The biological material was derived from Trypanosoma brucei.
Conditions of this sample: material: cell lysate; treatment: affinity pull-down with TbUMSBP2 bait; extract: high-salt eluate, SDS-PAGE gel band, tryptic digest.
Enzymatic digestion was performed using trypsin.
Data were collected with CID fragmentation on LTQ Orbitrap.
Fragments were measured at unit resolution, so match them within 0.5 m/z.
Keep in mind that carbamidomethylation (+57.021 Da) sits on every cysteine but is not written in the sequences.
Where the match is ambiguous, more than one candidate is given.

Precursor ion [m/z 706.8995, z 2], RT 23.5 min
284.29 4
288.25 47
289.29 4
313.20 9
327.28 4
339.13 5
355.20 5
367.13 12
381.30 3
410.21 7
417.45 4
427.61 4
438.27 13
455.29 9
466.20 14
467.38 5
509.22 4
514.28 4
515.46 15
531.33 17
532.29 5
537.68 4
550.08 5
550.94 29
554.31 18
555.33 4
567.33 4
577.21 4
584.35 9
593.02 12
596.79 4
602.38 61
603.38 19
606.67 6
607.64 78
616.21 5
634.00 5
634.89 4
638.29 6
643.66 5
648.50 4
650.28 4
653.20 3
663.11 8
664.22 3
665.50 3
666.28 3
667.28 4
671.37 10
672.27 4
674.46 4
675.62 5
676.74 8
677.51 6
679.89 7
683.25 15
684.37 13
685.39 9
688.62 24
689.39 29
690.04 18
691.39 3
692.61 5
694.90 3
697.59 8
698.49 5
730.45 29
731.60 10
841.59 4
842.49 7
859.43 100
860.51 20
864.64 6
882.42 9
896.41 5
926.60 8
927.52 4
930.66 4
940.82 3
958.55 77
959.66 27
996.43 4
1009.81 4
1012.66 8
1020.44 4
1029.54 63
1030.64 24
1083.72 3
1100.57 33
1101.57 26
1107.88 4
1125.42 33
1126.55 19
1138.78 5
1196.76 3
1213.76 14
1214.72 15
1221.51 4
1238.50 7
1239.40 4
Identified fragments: 859.43 (y7); 607.64 (y11(2+)); 958.55 (y8); 1029.54 (y9); 602.38 (y5); 288.25 (y2); 1100.57 (y10); 1125.42 (b11); 550.94 (y10(2+)); 730.45 (y6); 959.66 (y8 13C); 1101.57 (y10 13C); 1030.64 (y9 13C); 860.51 (y7 13C); 1126.55 (b11 13C); 603.38 (y5 13C); 554.31 (b6); 531.33 (y4); 683.25 (b7); 515.46 (y9(2+)); 1213.76 (y11); 438.27 (b5-17); 367.13 (b4-17); 671.37 (y12(2+)); 731.60 (y6 13C); 882.42 (b9); 313.20 (b3); 455.29 (b5); 584.35 (y5-18); 842.49 (y7-17); 532.29 (y4 13C); 555.33 (b6 13C); 514.28 (y4-17); 666.28 (b7-17); 1196.76 (y11-17)
Call: AQLAAVEKANEIR (confident)
Modifications: none
Formula: C60H105N19O20
Backbone bonds with an ion: 10 of 12